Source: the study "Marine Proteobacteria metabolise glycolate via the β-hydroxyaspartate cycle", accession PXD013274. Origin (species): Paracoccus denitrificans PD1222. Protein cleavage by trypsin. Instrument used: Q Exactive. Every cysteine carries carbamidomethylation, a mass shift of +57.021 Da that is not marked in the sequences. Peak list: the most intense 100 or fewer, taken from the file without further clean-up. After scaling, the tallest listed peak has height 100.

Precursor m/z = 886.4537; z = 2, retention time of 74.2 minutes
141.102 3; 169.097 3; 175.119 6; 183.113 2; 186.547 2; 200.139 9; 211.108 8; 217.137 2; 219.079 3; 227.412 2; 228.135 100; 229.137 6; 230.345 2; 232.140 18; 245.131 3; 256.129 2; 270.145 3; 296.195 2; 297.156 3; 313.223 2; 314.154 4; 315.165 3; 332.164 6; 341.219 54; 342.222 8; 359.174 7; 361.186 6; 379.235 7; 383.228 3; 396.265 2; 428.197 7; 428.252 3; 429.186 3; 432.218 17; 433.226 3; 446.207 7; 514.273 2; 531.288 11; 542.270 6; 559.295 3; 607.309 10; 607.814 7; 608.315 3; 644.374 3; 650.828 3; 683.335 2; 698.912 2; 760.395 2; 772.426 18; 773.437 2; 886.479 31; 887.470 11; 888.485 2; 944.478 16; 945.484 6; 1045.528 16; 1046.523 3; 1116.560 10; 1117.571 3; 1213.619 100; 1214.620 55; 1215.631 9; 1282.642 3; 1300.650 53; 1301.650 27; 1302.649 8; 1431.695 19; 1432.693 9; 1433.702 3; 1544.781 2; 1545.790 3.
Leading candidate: INLMSPATGDQLVAEGR, 0.99
Modifications: none; Formula: C74H126N22O26S; Precursor error: -0.3 ppm; Matched intensity: 88%; Bonds covered: 14 of 16; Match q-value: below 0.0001; Precursor neutral mass: 1770.893 Da
What each peak is: 141.102 is int(PA-CO), 169.097 is int(PA), 175.119 is y1, 200.139 is a2, 211.108 is b2-NH3, 217.137 is int(LM-CO), 219.079 is int(MS), 228.135 is b2, 229.137 is b2 M+1, 232.140 is y2, 245.131 is int(LM), 256.129 is int(SPA), 270.145 is int(PAT), 313.223 is a3, 314.154 is int(LMS-H2O), 332.164 is int(LMS), 341.219 is b3, 342.222 is b3 M+1, 359.174 is int(NLM), 361.186 is y3, 432.218 is y4, 446.207 is int(NLMS), 531.288 is y5, 542.270 is b5-NH3, 559.295 is b5, 607.309 is y12²⁺, 607.814 is y12²⁺ M+1, 608.315 is y12²⁺ M+2, 644.374 is y6, 650.828 is y13²⁺, 772.426 is y7, 944.478 is y9, 945.484 is y9 M+1, 1045.528 is y10, 1046.523 is y10 M+1, 1116.560 is y11, 1117.571 is y11 M+1, 1213.619 is y12, 1214.620 is y12 M+1, 1215.631 is y12 M+2, 1282.642 is y13-H2O, 1300.650 is y13, 1301.650 is y13 M+1, 1302.649 is y13 M+2, 1431.695 is y14, 1432.693 is y14 M+1, 1433.702 is y14 M+2, 1544.781 is y15, 1545.790 is y15 M+1